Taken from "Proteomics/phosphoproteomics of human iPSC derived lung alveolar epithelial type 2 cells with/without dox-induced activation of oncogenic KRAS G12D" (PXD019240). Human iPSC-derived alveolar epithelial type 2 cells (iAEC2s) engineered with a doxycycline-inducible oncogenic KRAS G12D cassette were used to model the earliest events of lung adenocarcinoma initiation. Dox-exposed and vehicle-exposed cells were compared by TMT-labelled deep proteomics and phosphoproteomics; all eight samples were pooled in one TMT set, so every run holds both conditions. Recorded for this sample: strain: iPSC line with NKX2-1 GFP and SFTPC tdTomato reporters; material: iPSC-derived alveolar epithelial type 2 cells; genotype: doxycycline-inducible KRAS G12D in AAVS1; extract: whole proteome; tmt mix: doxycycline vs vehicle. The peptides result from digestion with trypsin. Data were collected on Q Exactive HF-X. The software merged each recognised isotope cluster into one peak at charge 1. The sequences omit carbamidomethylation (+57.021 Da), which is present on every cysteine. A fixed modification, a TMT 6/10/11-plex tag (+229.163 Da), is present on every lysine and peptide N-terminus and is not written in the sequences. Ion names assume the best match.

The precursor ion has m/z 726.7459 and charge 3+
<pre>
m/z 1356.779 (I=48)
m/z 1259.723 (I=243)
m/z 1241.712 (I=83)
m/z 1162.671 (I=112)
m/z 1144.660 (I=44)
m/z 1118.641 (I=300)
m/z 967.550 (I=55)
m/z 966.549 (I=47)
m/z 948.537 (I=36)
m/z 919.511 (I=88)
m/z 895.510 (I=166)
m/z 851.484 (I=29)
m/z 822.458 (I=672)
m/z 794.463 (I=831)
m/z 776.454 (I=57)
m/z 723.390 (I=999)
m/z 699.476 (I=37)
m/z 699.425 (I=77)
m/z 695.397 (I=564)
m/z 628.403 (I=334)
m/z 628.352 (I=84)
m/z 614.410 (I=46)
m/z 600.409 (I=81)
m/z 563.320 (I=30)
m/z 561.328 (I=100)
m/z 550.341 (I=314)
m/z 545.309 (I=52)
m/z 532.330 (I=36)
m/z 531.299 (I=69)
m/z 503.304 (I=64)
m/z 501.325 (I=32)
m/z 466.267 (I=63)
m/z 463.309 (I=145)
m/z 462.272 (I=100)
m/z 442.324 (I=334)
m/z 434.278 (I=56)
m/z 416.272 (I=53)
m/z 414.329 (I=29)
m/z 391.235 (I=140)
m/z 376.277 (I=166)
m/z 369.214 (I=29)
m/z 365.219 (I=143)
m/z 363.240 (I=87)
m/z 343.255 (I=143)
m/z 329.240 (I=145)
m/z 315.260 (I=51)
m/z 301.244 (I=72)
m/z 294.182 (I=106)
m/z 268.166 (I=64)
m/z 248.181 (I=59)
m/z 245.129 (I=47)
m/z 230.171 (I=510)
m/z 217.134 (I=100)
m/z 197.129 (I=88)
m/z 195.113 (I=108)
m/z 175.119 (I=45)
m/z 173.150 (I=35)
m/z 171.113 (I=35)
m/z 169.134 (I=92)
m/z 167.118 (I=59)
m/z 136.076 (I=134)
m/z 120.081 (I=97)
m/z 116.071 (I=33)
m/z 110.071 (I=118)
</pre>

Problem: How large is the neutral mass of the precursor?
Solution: 2177.216 Da. Working: subtract the proton mass 1.00728 from the m/z, then multiply by 3.

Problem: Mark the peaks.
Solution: 120.081 imm(F), 136.076 imm(Y), 167.118 internal-PP-CO, 169.134 internal-VP-CO, 171.113 internal-VA, 195.113 internal-PP, 197.129 internal-VP, 217.134 internal-PF-CO, 230.171 intact tag, 245.129 internal-PF, 268.166 internal-PVA, 294.182 internal-VPP, 301.244 a1, 329.240 b1, 365.219 internal-PPVA, 369.214 internal-PVAT, 376.277 y1, 391.235 internal-VPPP, 416.272 b2, 462.272 internal-PPPVA, 463.309 y2, 466.267 internal-PPVAT, 503.304 b3, 532.330 y3-H2O, 550.341 y3, 563.320 internal-PPPVAT, 695.397 a5, 723.390 b5, 776.454 y5-H2O, 794.463 y5, 822.458 b6, 895.510 y6, 919.511 b7, 948.537 y7-H2O, 966.549 y7, 967.550 y7 M+1, 1144.660 y9-H2O, 1162.671 y9, 1241.712 y10-H2O, 1259.723 y10, 1356.779 y11

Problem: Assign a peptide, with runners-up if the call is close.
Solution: VSSGYVPPPVATPFSSK 0.99

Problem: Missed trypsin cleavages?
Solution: None were missed.